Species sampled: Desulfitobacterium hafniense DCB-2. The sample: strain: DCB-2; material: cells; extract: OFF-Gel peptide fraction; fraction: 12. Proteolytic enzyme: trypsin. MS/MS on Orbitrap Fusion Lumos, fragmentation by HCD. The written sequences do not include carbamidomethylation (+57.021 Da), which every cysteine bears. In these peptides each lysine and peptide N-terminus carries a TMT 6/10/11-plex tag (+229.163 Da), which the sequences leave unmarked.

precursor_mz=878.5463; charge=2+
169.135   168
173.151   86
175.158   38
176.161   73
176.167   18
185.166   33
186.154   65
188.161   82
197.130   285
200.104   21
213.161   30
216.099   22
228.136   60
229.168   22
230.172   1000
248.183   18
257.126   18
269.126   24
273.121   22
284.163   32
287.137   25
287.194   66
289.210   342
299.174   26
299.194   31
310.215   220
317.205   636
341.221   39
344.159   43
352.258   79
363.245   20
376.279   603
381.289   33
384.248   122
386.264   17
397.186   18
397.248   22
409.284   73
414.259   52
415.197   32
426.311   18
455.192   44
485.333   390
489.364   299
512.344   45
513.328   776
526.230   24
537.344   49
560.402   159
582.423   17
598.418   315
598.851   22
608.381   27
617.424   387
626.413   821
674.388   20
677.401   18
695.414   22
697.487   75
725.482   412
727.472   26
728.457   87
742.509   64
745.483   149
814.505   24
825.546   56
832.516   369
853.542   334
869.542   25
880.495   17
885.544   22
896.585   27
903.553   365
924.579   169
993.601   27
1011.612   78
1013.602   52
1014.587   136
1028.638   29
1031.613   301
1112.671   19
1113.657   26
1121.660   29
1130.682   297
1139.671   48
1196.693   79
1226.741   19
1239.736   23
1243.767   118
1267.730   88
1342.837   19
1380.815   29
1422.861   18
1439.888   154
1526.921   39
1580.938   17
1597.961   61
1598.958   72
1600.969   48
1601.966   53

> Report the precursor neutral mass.
From (m/z − 1.00728) × 2 we get 1755.078 Da.

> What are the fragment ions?
internal PV-CO 169.135
internal VI-CO 185.166
internal PV 197.130
internal QA 200.104
internal VI 213.161
internal SQ 216.099
internal VQ 228.136
cleaved tag 230.172
internal QGA 257.126
internal QAS-H2O 269.126
internal SQG 273.121
internal QAS 287.137
a1+ 289.210
internal VQA 299.174
internal PVI 310.215
b1+ 317.205
internal IVQ 341.221
internal ASQG 344.159
y1+ 376.279
a2+ 386.264
internal PVIV 409.284
b2+ 414.259
internal QASQ 415.197
a3+ 485.333
y2+ 489.364
b3+ 513.328
internal PVIVQ 537.344
y3+ 560.402
a4+ 598.418
internal PVIVQA 608.381
y4+ 617.424
b4+ 626.413
a5+ 697.487
b5+ 725.482
y5-NH3+ 728.457
y5+ 745.483
y6-H2O+ 814.505
a6+ 825.546
y6+ 832.516
b6+ 853.542
prec-H2O++ 869.542
y7-H2O+ 885.544
a7+ 896.585
y7+ 903.553
b7+ 924.579
b8-H2O+ 993.601
b8+ 1011.612
y8-H2O+ 1013.602
y8-NH3+ 1014.587
y8+ 1031.613
y9-H2O+ 1112.671
y9-NH3+ 1113.657
b9-H2O+ 1121.660
y9+ 1130.682
b9+ 1139.671
b10+ 1196.693
y10-NH3+ 1226.741
a11+ 1239.736
y10+ 1243.767
b11+ 1267.730
y11+ 1342.837
b12+ 1380.815
y12-NH3+ 1422.861
y12+ 1439.888

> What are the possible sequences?
SPVIVQASQGAIK
Estimated probability: 0.99

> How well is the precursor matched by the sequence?
A theoretical m/z of 878.5403 puts the error at +6.8 ppm.

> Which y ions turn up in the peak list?
y1, y2, y3, y4, y5, y6, y7, y8, y9, y10, y11 and y12.